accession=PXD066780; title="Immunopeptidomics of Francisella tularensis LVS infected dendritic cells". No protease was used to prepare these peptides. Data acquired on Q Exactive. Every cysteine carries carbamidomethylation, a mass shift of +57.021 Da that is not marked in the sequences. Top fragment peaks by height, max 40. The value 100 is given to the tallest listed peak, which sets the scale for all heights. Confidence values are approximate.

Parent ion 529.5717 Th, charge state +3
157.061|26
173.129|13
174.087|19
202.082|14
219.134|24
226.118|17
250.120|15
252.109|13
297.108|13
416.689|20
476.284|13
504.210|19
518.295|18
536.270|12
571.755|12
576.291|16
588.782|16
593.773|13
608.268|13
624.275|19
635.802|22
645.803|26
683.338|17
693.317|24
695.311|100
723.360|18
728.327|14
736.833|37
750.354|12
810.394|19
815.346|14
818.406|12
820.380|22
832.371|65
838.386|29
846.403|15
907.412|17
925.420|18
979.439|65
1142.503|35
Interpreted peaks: 297.108 y_2+; 624.275 y_5+; 695.311 y_6+; 832.371 y_7+; 416.689 y_7++; 979.439 y_8+; 1142.503 y_9+; 571.755 y_9++; 635.802 y_10++; 693.317 y_11++; 736.833 y_12++; 202.082 b_2+; 608.268 b_5+; 588.782 b_10++; 645.803 b_11++; 815.346 y_7-NH3+; 174.087 a_2+; 576.291 int. KYFH
Possible identities:
1. NSDKYFHARGNYD (firm, 99%)
Theoretical neutral mass: 1585.6910 Da | Explained intensity: 59% | Bonds covered: 10 of 12 | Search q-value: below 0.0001 | Neutral mass: 1585.693 Da